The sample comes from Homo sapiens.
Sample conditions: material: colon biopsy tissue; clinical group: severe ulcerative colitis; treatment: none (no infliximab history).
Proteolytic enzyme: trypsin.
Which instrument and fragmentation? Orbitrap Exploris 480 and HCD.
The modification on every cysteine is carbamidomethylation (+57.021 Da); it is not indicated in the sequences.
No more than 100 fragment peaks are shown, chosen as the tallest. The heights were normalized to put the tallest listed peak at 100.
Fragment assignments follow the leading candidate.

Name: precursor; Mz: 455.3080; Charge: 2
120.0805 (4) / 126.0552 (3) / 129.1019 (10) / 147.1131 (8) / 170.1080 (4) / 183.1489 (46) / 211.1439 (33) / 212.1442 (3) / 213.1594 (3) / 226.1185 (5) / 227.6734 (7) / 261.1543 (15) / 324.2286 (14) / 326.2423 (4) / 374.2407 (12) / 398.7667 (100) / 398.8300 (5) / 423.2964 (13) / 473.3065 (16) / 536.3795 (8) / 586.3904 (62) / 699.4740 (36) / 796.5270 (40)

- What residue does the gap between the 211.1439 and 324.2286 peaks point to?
  Gap 113.0847: leucine or isoleucine (L/I), residue mass 113.0841.

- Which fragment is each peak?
  y1 147.1131, y2 261.1543, y3 374.2407, y4 473.3065, y5 586.3904, y6 699.4740, y7 796.5270, y7++ 398.7667, b2 211.1439, b3 324.2286, b5 536.3795, y1-H2O 129.1019, a2 183.1489, internal-LV 213.1594, internal-ILV 326.2423, internal-PILV 423.2964

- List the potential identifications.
  IPILVINK
Confidence: firm, 99%

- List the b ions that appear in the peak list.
  b2, b3 and b5.

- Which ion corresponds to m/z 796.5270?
  m/z 796.5270 corresponds to y7, i.e. the last 7 residues (PILVINK), charge 1+.

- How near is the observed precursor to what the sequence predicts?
  The expected m/z is 455.3102, making the error -4.9 ppm.